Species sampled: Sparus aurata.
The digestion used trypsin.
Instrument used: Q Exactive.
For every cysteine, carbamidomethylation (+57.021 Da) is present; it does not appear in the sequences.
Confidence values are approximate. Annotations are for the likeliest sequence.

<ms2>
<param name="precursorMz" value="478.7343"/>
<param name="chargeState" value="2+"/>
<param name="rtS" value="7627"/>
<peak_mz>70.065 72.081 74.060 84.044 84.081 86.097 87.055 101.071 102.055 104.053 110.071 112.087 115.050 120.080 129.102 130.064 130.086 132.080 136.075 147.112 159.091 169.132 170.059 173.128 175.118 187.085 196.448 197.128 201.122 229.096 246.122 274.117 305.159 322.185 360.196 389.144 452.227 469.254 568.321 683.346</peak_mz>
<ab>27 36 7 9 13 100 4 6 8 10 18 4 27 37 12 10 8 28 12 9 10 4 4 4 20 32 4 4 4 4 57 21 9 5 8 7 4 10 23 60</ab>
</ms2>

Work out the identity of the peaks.
mz,ion
175.118,y1
322.185,y2
469.254,y3
568.321,y4
683.346,y5
274.117,b2
389.144,b3
305.159,y2-17
452.227,y3-17
246.122,a2
72.081,immonium V
112.087,immonium R-17
120.080,immonium F
159.091,immonium W

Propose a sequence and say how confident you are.
* SWDVFFR, 99%

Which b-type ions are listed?
b2 and b3.